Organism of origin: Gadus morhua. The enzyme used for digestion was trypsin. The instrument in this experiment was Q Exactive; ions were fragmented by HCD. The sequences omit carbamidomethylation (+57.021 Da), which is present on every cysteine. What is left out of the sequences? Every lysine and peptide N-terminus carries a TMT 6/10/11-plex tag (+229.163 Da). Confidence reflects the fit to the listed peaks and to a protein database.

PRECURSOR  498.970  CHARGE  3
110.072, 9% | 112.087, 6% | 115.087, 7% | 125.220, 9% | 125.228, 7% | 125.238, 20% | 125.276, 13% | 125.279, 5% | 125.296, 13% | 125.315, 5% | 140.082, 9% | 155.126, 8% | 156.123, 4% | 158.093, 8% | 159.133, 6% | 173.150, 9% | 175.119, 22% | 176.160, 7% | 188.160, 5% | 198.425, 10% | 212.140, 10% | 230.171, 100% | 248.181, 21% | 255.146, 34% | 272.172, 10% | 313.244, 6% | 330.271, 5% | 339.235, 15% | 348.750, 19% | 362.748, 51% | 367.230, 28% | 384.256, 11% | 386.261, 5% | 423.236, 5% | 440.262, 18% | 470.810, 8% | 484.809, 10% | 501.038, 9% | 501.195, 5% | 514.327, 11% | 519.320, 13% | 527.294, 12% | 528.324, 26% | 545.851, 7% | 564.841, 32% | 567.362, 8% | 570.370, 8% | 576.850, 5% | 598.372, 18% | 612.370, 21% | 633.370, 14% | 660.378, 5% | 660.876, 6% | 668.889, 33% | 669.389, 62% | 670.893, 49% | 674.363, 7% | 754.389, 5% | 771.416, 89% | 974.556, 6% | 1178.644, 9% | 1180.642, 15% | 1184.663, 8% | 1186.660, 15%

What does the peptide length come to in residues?
9 residues.

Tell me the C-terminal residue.
R (arginine).

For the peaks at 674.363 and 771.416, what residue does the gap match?
The interval measures 97.053 and matches proline (P), residue mass 97.053.

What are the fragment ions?
175.119	y1+ +R
272.172	y2+ +P
440.262	y4+ +PA
527.294	y5+ +S
674.363	y6+ +F
771.416	y7+ +P
564.841	y8++ +K
367.230	b1+ +H
362.748	b2++ +K
484.809	b4++ +PF
528.324	b5++ +S
576.850	b6++ +P
612.370	b7++ +A
158.093	y1-NH3+
255.146	y2-NH3+
423.236	y4-NH3+
754.389	y7-NH3+
519.320	b5-H2O++
339.235	a1+
110.072	Imm-H
112.087	Imm-R-NH3
230.171	cleaved tag

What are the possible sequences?
HKPFSPAPR, 0.99

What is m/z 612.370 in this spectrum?
Identity of m/z 612.370: b7++ - the first 7 residues (HKPFSPA), charge 2+.